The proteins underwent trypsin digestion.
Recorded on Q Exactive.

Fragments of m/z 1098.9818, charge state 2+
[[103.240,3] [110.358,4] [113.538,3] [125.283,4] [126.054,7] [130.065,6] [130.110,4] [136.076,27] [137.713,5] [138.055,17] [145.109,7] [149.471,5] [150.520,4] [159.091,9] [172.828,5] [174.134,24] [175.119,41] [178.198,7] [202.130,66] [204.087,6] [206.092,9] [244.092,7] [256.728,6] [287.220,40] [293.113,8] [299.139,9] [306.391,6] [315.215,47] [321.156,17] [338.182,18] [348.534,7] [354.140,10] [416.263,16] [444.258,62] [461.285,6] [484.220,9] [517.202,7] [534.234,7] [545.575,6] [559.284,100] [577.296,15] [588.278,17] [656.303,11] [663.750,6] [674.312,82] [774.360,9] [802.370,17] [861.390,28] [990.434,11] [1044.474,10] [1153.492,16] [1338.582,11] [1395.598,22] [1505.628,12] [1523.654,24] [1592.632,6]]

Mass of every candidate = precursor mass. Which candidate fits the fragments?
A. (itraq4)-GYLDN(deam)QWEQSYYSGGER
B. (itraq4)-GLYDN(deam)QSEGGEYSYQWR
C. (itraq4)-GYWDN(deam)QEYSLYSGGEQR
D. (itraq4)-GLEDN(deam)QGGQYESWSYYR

The peptide is (itraq4)-GLEDN(deam)QGGQYESWSYYR (D).

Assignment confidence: 0.99
Ion assignments: 136.076 (imm. Y); 145.109 (intact tag); 159.091 (imm. W); 174.134 (a1); 175.119 (y1); 202.130 (b1); 244.092 (internal-N(deam)Q); 287.220 (a2); 293.113 (internal-YE); 315.215 (b2); 321.156 (y2-NH3); 338.182 (y2); 416.263 (a3); 444.258 (b3); 484.220 (y3-NH3); 559.284 (b4); 588.278 (y4); 656.303 (b5-H2O); 674.312 (b5); 774.360 (y5); 802.370 (b6); 861.390 (y6); 990.434 (y7); 1044.474 (b9); 1153.492 (y8); 1338.582 (y10); 1395.598 (y11); 1523.654 (y12)